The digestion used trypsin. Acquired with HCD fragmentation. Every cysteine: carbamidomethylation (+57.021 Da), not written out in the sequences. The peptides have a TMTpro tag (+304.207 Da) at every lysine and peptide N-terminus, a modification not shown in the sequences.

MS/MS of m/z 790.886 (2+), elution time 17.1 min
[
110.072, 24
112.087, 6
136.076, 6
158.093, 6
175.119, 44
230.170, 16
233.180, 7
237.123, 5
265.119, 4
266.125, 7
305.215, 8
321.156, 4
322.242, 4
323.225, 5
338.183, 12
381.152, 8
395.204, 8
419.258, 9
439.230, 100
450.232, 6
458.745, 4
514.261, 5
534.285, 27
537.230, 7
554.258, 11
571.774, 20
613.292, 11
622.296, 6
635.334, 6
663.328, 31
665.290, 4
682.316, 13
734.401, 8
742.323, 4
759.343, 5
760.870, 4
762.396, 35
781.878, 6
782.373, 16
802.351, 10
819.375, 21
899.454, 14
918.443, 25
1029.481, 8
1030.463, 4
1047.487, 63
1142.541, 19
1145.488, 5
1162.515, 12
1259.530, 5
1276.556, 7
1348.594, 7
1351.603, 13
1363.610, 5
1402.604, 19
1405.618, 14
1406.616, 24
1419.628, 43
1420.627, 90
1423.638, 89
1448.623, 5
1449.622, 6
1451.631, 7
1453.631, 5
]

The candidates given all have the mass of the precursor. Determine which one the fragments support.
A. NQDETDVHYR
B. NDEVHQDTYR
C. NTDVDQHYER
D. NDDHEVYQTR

B; NDEVHQDTYR.

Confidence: 99%
Explained peaks: 110.072 H immonium | 112.087 R-NH3 immonium | 136.076 Y immonium | 158.093 y1-NH3+ | 175.119 y1+ | 237.123 int TY-CO | 265.119 int TY | 266.125 int HQ | 305.215 tag ion | 321.156 y2-NH3+ | 338.183 y2+ | 381.152 int HQD | 419.258 b1+ | 439.230 y3+ | 450.232 b5++ | 514.261 b6++ | 534.285 b2+ | 537.230 y4-NH3+ | 554.258 y4+ | 571.774 b7++ | 613.292 b8-H2O++ | 622.296 b8++ | 635.334 a3+ | 663.328 b3+ | 665.290 y5-NH3+ | 682.316 y5+ | 734.401 a4+ | 762.396 b4+ | 781.878 precursor-H2O++ | 782.373 precursor-NH3++ | 802.351 y6-NH3+ | 819.375 y6+ | 899.454 b5+ | 918.443 y7+ | 1029.481 y8-H2O+ | 1030.463 y8-NH3+ | 1047.487 y8+ | 1142.541 b7+ | 1145.488 y9-NH3+ | 1162.515 y9+